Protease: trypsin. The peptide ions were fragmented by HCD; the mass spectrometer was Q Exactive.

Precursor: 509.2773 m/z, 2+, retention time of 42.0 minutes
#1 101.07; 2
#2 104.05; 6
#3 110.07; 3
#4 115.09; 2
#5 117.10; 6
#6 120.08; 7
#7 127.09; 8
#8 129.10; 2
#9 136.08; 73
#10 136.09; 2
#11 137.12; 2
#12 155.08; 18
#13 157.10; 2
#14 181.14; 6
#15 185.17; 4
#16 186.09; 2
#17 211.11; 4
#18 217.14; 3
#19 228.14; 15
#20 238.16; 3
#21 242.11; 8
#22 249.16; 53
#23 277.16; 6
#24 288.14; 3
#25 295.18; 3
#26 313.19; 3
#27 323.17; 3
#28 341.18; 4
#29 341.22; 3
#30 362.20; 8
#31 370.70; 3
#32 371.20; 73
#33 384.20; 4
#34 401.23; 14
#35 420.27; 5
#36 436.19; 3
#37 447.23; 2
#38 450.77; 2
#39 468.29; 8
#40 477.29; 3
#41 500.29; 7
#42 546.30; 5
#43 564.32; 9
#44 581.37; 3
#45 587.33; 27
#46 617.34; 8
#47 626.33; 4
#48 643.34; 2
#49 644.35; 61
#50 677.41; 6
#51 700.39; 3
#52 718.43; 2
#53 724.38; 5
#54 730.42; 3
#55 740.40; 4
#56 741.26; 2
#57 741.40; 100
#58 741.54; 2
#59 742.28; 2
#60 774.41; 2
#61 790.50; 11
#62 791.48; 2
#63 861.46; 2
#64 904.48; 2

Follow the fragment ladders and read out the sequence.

Precursor neutral mass is 1016.540 Da (m/z 509.2773, charge state 2+).

y series (read from the C-terminus; start 19.018, water plus a proton):
y1 181.14: +162.12 = R(+6.02)
y2 238.16: +57.02 = G
y3 401.23: +163.07 = Y
y4 500.29: +99.06 = V
y5 587.33: +87.04 = S
y6 644.35: +57.02 = G
y7 741.40: +97.05 = P
From the final y ion to the whole peptide (MH+): 276.15 = possibly L/I + Y (order not shown)

b ladder from the N-terminus, baseline proton = 1.007:
b2 277.16: +276.15 = possibly L/I + Y (order not shown)
b 617.34: +340.18 = an unassigned stretch
End of the b ladder to MH+ - H2O: 382.20 = an unassigned stretch

Partial sequence: <276.15>PGSVYGR[+6.0201].

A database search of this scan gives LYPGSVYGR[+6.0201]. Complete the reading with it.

276.15 = LY (calculated 276.147)
Its calculated mass is 1016.539 Da, and the precursor gives 1016.540.

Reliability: confident, 99%
Identified fragments:
127.09,internal PG-CO
136.08,immonium Y
155.08,internal PG
181.14,y1
238.16,y2
242.11,internal PGS
249.16,a2
277.16,b2
341.18,internal PGSV
362.20,y7-H2O^2
371.20,y7^2
384.20,y3-NH3
401.23,y3
500.29,y4
587.33,y5
617.34,b6
626.33,y6-H2O
644.35,y6
724.38,y7-NH3
741.40,y7